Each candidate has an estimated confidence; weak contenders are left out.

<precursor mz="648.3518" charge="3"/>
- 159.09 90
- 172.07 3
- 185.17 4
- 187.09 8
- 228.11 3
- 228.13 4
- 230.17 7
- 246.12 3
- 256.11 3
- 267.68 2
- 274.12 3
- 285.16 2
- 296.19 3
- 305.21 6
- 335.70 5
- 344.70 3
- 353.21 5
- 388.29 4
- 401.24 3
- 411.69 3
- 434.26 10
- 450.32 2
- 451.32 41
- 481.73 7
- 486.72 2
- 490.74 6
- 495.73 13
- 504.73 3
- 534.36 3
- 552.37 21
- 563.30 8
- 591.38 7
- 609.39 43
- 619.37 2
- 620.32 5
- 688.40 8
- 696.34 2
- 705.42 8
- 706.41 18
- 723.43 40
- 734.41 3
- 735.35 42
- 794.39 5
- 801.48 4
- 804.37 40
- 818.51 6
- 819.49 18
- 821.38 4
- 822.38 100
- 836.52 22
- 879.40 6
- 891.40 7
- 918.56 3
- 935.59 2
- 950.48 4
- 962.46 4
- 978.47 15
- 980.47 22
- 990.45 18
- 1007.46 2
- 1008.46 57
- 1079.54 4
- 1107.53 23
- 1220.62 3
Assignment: [+304.2071]-EEGDSWVLNGTK[+304.2071]
Conf.: firm, 99%
Molecular formula: C73[13C]14H137N17[15N]4O28
Share of listed intensity explained: 84%
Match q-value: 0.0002
Source protein: Short-chain specific acyl-CoA dehydrogenase, mitochondrial (Acads, Q07417)
Protein's organism: Mus musculus
Neutral mass: 1942.034 Da
Annotation:
m/z 159.09: W immonium
m/z 172.07: internal NG
m/z 228.13: internal LN
m/z 246.12: internal SW-CO
m/z 256.11: internal SW-H2O
m/z 267.68: y2-H2O++
m/z 274.12: internal SW
m/z 285.16: internal LNG
m/z 296.19: y3-H2O++
m/z 305.21: tag ion
m/z 353.21: y4-H2O++
m/z 434.26: b1
m/z 451.32: y1
m/z 534.36: y2-H2O
m/z 552.37: y2
m/z 563.30: b2
m/z 591.38: y3-H2O
m/z 609.39: y3
m/z 620.32: b3
m/z 705.42: y4-H2O
m/z 706.41: y4-NH3
m/z 723.43: y4
m/z 735.35: b4
m/z 794.39: a5
m/z 804.37: b5-H2O
m/z 818.51: y5-H2O
m/z 819.49: y5-NH3
m/z 822.38: b5
m/z 836.52: y5
m/z 918.56: y6-NH3
m/z 935.59: y6
m/z 980.47: a6
m/z 990.45: b6-H2O
m/z 1008.46: b6
m/z 1079.54: a7
m/z 1107.53: b7
m/z 1220.62: b8

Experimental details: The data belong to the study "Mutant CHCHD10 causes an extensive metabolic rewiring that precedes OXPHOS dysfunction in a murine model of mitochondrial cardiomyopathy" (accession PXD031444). Organism of origin: Mus musculus. The sample: material: heart. Peptides were generated by digestion with trypsin. These are HCD spectra acquired on Orbitrap Fusion Lumos.